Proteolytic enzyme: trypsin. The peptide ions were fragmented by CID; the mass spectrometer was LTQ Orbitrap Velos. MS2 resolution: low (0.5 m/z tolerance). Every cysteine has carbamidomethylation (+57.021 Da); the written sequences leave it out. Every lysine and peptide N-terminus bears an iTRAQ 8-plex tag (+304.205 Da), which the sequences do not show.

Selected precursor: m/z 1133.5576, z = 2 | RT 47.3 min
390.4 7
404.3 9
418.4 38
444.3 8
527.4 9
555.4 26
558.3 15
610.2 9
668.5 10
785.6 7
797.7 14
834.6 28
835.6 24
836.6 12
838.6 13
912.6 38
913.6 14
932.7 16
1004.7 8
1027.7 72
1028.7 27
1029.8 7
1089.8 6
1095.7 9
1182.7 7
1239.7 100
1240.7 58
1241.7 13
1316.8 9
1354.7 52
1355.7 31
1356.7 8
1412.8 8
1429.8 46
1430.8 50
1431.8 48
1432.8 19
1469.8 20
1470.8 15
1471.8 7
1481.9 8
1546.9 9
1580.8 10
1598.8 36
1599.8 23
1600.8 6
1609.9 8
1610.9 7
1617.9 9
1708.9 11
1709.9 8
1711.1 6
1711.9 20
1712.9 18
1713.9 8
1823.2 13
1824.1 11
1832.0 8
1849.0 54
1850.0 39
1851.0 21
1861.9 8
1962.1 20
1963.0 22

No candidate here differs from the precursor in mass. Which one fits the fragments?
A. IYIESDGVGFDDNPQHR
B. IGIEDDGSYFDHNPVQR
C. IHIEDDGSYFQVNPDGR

Choose C, IHIEDDGSYFQVNPDGR.

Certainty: 99%
Annotated peaks: 1239.7 [y(11)], 1027.7 [b(6)], 1240.7 [y(11) iso1], 1849.0 [y(16)], 1354.7 [y(12)], 1850.0 [y(16) iso1], 418.4 [b(1)], 912.6 [b(5)], 1598.8 [y(14)], 1355.7 [y(12) iso1], 1028.7 [b(6) iso1], 555.4 [b(2)], 1599.8 [y(14) iso1], 1711.9 [y(15)], 1469.8 [y(13)], 1712.9 [y(15) iso1], 932.7 [y(8)], 1470.8 [y(13) iso1], 558.3 [y(5)], 913.6 [b(5) iso1], 797.7 [b(4)], 1708.9 [b(12)], 668.5 [b(3)], 1580.8 [y(14)-H2O], 1095.7 [y(9)], 1316.8 [b(9)-H2O], 527.4 [a(2)], 1709.9 [b(12) iso1], 444.3 [y(4)], 1481.9 [b(10)], 1609.9 [b(11)], 1832.0 [y(16)-NH3], 1610.9 [b(11) iso1], 785.6 [y(7)], 1182.7 [y(10)], 390.4 [a(1)]